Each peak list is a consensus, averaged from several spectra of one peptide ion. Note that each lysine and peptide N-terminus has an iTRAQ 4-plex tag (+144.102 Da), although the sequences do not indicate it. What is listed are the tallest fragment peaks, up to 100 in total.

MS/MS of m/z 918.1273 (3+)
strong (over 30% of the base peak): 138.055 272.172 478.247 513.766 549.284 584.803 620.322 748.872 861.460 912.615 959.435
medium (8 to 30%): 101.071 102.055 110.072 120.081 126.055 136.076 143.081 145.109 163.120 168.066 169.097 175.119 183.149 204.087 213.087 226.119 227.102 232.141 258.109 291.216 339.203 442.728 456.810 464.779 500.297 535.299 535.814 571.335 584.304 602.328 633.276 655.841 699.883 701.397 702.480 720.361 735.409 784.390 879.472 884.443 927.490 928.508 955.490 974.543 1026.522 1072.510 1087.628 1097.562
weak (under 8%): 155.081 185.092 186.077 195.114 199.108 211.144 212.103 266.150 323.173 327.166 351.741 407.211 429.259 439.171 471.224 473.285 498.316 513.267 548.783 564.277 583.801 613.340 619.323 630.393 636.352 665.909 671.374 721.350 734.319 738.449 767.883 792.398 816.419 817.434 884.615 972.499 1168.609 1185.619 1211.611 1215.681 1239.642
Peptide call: KS(+79.97)SAAAAAAAAAEGALLPQTPPS(+79.97)PR 0.50; else KSS(+79.97)AAAAAAAAAEGALLPQTPPS(+79.97)PR 0.50
Same sequence; the site is what is uncertain.
Taxon: Mus musculus
Fragment annotation for the first candidate: 101.071 = imm. Q, 102.055 = imm. E, 143.081 = AA internal, 145.109 = cleaved tag, 175.119 = y1+, 183.149 = LP-CO internal, 195.114 = PP internal, 199.108 = TP internal, 211.144 = LP internal, 226.119 = PQ internal, 258.109 = AEG internal, 272.172 = y2+, 327.166 = b3-H2O++, 339.203 = LPQ internal, 407.211 = b5++, 429.259 = b7-H3PO4++, 439.171 = y3+, 442.728 = b6++, 464.779 = b8-H3PO4++, 478.247 = b7++, 500.297 = b9-H3PO4++, 513.766 = b8++, 535.299 = y5-H3PO4+, 535.814 = b10-H3PO4++, 549.284 = b9++, 571.335 = b11-H3PO4++, 584.304 = b2+, 584.803 = b10++, 620.322 = b11++, 633.276 = y5+, 636.352 = y6-H3PO4+, 655.841 = b12++, 671.374 = b13-H3PO4++, 699.883 = b14-H3PO4++, 720.361 = b13++, 734.319 = y6+, 735.409 = b15-H3PO4++, 748.872 = b14++, 784.390 = b15++, 861.460 = y8-H3PO4+, 884.443 = b6+, 927.490 = a7+, 928.508 = a7+ iso1, 955.490 = b7+, 959.435 = y8+, 974.543 = y9-H3PO4+, 1026.522 = b8+, 1087.628 = y10-H3PO4+, 1097.562 = b9+, 1168.609 = b10+, 1215.681 = y12-H3PO4+, 1239.642 = b11+

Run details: Sample: Mus musculus. These are HCD spectra.